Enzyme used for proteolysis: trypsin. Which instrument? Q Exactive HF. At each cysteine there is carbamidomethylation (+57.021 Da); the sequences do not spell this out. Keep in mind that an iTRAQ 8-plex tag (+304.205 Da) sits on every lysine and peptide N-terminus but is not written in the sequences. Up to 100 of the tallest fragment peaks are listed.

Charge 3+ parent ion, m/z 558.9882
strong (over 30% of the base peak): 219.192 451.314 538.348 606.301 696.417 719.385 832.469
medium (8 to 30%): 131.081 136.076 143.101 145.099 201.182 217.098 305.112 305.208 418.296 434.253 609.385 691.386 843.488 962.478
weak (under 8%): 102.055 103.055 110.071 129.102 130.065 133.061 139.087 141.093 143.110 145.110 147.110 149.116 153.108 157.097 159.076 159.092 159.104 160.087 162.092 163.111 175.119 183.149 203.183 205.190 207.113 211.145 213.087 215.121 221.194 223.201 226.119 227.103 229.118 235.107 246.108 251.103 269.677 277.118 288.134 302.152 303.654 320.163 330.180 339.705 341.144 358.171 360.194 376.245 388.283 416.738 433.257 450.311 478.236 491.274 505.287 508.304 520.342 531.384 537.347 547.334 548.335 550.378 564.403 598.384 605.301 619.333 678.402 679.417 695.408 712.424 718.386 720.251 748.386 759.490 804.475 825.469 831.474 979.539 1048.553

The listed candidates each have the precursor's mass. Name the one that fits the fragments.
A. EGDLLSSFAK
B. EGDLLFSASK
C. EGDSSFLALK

B: EGDLLFSASK. Matched ions (b and y): 7 for A, 12 for B and 5 for C.

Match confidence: 0.99
Fragment matches: y1 451.31; y2 538.35; y2^2 269.68; y3 609.39; y4 696.42; y5 843.49; b1 434.25; b2 491.27; b3 606.30; b4 719.39; b5 832.47; b6 979.54; y2-18 520.34; y4-18 678.40; y4-18^2 339.71; y5-18 825.47; b7-18 1048.55; a4 691.39; a5 804.48; internal SA-28 131.08; internal SA 159.08; internal FS-28 207.11; internal FS-18 217.10; internal DL 229.12; internal FS 235.11; internal SAS 246.11; E immonium 102.06